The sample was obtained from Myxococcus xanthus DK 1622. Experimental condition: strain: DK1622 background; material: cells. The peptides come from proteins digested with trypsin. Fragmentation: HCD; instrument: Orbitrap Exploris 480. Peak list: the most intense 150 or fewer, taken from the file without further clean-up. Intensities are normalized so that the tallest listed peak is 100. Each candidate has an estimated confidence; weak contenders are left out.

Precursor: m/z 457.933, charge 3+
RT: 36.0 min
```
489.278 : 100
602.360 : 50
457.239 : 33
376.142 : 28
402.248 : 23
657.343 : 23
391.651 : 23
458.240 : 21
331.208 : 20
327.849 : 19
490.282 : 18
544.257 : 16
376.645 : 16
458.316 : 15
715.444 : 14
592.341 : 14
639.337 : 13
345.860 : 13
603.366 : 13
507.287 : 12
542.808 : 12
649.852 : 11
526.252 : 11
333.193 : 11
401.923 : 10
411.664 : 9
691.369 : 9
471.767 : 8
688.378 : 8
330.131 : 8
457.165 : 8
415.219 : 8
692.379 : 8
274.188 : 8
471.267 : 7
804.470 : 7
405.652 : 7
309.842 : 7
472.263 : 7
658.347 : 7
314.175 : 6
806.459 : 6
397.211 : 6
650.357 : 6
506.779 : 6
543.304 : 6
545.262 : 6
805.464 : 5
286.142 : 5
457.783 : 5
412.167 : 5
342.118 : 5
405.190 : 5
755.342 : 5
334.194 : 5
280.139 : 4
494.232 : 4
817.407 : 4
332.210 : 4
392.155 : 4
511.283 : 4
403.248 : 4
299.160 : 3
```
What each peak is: 331.208 -> y3; 402.248 -> y4; 489.278 -> y5; 602.360 -> y6; 715.444 -> y7; 415.219 -> b4; 544.257 -> b5; 657.343 -> b6; 471.267 -> y5-H2O; 397.211 -> b4-H2O; 526.252 -> b5-H2O; 639.337 -> b6-H2O; 330.131 -> internal EAE; 332.210 -> y3 isotope; 403.248 -> y4 isotope; 490.282 -> y5 isotope; 545.262 -> b5 isotope; 603.366 -> y6 isotope; 658.347 -> b6 isotope
Candidate peptides:
1) TLEAEILLSAVGR, confident
Mods: none
Formula: C60H106N16O20
Share of listed intensity explained: 46%
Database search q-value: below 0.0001